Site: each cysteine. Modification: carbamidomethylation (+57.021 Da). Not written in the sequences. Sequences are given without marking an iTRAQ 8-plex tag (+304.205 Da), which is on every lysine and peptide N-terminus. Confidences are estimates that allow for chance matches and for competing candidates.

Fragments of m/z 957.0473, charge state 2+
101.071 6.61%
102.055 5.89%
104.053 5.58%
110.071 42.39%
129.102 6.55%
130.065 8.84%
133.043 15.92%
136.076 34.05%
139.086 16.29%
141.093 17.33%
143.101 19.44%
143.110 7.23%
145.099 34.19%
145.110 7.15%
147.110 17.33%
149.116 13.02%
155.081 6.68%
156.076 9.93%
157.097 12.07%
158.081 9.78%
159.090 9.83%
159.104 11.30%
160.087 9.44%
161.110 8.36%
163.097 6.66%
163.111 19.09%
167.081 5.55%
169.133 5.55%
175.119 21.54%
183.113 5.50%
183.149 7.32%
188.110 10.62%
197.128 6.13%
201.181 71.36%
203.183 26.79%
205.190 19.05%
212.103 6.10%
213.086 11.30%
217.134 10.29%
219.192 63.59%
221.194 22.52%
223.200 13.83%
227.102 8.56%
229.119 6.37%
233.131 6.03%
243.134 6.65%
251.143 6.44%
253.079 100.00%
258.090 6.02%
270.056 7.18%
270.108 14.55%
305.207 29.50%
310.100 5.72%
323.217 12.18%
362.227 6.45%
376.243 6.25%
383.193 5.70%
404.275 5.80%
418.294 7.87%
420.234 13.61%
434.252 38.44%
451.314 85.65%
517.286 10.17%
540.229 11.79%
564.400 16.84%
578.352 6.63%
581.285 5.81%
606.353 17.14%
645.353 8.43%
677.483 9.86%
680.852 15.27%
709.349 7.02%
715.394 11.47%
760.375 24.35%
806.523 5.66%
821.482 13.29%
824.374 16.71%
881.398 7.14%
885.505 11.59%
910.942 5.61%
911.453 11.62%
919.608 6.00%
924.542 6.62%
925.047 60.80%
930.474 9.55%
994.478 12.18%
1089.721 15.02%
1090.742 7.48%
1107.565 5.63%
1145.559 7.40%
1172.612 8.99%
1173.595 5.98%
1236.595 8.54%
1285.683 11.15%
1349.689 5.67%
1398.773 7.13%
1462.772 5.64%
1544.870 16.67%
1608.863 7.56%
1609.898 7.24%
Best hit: EM[+15.9949]QDGILELIK
ID confidence: 99%
Not ruled out: none close
Elemental formula: C70[13C]14H145N19[15N]2O26S | Monoisotopic mass: 1912.0801 Da | Matched intensity: 27% | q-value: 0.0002
Peak identities: 451.314: y1 | 925.047: prec-CH4SO++ | 434.252: b1 | 760.375: b4-CH4SO | 564.400: y2 | 824.374: b4 | 1089.721: y7 | 994.478: b6 | 1285.683: b9-CH4SO | 677.483: y3 | 930.474: b6-CH4SO | 1172.612: b8-CH4SO | 1236.595: b8 | 645.353: b3-CH4SO | 881.398: b5 | 1398.773: b10-CH4SO | 709.349: b3 | 101.071: Imm-Q | 919.608: y5 | 102.055: Imm-E | 581.285: b2 | 1349.689: b9 | 806.523: y4 | 1462.772: b10 | 1107.565: b7 | 104.053: Imm-M

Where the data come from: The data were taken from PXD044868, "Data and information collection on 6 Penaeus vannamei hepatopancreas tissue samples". The sample was sourced from Penaeus vannamei. Conditions of this sample: material: hepatopancreas; treatment: white spot syndrome virus infection; time: 12 h post infection. Digest: trypsin. Data acquired on Q Exactive HF.